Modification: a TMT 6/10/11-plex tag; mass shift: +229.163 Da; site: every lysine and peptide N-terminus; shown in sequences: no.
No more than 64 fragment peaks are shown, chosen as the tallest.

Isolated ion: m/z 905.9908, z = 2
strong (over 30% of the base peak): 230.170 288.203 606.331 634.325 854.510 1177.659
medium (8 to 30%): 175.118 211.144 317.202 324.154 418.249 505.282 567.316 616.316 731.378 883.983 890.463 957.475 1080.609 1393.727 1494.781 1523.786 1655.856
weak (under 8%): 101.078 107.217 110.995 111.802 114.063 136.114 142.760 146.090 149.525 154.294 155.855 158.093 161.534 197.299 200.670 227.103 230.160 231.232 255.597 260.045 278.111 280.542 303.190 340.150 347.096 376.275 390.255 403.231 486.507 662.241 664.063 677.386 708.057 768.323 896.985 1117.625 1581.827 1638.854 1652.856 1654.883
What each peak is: 158.09 (y1-NH3), 175.12 (y1), 211.14 (internal PL), 227.10 (internal EP), 230.17 (tag ion), 288.20 (y2), 317.20 (b1), 324.15 (internal EPP), 390.26 (a2), 403.23 (y3), 418.25 (b2), 505.28 (b3), 567.32 (internal PLLQD), 606.33 (a4), 616.32 (b4-H2O), 634.33 (b4), 731.38 (b5), 854.51 (y7), 896.99 (p-H2O++), 957.48 (b7), 1080.61 (y9), 1177.66 (y10), 1393.73 (y12), 1494.78 (y13), 1523.79 (b12)
Proposed peptide: STSEPPEPLLQDLR
Match probability: 99%
Mods: only the fixed ones | Formula: C76[13C]4H132N19[15N]O27 | Precursor mass error: -0.3 ppm | Taxon: Canis lupus | Order not fixed by the main ion series: P6-E7, P8-Q11

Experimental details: The sample analysed here came from Canis lupus familiaris. Proteins were digested with trypsin. Instrument | Orbitrap Fusion Lumos.